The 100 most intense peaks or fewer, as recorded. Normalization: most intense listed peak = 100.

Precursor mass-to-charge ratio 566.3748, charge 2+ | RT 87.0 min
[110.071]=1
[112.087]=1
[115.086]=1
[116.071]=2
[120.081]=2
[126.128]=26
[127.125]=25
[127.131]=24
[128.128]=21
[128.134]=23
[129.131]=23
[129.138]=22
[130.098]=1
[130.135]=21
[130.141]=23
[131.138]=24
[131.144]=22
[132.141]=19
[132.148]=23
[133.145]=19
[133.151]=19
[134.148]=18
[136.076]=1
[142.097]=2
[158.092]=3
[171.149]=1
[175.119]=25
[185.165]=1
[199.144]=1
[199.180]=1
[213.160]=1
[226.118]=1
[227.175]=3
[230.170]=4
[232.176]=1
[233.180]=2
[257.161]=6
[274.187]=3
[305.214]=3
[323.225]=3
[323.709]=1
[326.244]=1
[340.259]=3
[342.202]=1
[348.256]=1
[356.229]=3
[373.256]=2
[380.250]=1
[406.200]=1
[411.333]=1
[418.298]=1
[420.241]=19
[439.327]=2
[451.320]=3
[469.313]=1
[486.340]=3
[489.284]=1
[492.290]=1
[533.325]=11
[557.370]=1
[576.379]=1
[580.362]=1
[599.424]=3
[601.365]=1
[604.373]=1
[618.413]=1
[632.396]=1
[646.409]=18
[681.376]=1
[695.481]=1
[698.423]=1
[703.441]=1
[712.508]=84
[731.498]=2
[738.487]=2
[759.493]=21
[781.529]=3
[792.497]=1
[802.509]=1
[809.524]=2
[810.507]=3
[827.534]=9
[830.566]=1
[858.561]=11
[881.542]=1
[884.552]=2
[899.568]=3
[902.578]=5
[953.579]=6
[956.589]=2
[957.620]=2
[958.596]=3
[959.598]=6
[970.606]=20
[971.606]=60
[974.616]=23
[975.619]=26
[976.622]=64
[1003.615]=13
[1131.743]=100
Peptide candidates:
#1 (tmtpro)-N(deam)LILVVR	0.99
Mods: a TMTpro tag on the N-terminus and deamidation on N1
Backbone bonds with an ion: 6 of 6
From protein: Clathrin heavy chain 1 (Cltc, P11442)
Position in protein: 831-837
Species: Rattus norvegicus
Residues whose order the peaks leave open: none
Interpreted peaks:
112.087  Imm-R-NH3
126.128  reporter
127.125  reporter
127.131  reporter
128.128  reporter
128.134  reporter
129.131  reporter
129.138  reporter
130.135  reporter
130.141  reporter
131.138  reporter
131.144  reporter
132.141  reporter
132.148  reporter
133.145  reporter
133.151  reporter
134.148  reporter
158.092  y1-NH3
175.119  y1
257.161  y2-NH3
274.187  y2
305.214  whole tag
326.244  internal-ILV
340.259  internal-LIL
356.229  y3-NH3
373.256  y3
420.241  b1
439.327  internal-LILV
469.313  y4-NH3
486.340  y4
533.325  b2
557.370  parent-H2O++
599.424  y5
618.413  a3
646.409  b3
695.481  y6-NH3
712.508  y6
731.498  a4
759.493  b4
830.566  a5
858.561  b5
1131.743  parent

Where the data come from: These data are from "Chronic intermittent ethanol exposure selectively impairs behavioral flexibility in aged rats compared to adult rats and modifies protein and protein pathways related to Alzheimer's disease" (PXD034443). This one is from Rattus norvegicus. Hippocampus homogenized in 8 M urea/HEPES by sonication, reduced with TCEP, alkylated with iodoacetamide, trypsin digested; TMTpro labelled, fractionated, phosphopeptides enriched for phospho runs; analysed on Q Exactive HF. Recorded for this sample: material: hippocampus; time: young adult (8 weeks old at start); tmt mix: ethanol gavage and water gavage rats; fraction: 9. Proteins were cut into peptides with trypsin. Instrument = Q Exactive HF.